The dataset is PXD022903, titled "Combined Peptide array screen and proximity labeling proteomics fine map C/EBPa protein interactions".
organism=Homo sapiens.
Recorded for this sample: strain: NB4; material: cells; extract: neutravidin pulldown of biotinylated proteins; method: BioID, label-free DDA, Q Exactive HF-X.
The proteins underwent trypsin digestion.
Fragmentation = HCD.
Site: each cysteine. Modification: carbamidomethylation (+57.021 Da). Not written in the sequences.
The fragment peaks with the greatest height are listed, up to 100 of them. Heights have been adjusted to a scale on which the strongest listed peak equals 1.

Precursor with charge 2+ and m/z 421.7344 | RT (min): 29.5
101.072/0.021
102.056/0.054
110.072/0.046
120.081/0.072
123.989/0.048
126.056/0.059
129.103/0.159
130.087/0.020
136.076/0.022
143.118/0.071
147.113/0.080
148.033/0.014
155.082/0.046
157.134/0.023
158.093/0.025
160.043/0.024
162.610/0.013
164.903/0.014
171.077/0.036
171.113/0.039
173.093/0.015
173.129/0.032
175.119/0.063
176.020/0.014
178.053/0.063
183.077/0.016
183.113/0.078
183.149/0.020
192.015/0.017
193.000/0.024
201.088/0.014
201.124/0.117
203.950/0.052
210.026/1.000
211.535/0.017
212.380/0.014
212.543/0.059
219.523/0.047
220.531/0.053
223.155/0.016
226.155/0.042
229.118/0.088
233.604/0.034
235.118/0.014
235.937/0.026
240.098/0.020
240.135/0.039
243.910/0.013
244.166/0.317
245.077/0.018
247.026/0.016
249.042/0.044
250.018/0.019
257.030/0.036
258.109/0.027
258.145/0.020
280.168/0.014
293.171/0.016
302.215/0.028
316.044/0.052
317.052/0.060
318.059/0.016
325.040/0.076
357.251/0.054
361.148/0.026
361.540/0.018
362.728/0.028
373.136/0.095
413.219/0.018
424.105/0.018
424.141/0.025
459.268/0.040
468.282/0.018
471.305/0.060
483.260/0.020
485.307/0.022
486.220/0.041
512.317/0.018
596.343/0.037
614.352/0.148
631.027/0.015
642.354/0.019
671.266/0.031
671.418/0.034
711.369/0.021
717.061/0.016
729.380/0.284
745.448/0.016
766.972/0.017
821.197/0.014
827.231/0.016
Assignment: LDEQLPK
ID confidence: 99%
Runners-up: none close
Modified residues: none; Monoisotopic mass: 841.4545 Da; Precursor mass error: -0.3 ppm; Intensity explained: 34%; Bond coverage: 6 of 6; Protein's organism: Homo sapiens; Measured neutral mass: 841.454 Da; Residues whose order the peaks leave open: none
Identified fragments:
101.072  imm(Q)
102.056  imm(E)
129.103  y1-H2O
130.087  y1-NH3
147.113  y1
201.124  a2
226.155  y2-H2O
229.118  b2
244.166  y2
357.251  y3
373.136  internal DEQ
413.219  prec-NH3++
468.282  y4-NH3
485.307  y4
486.220  b4
596.343  y5-H2O
614.352  y5
711.369  y6-H2O
729.380  y6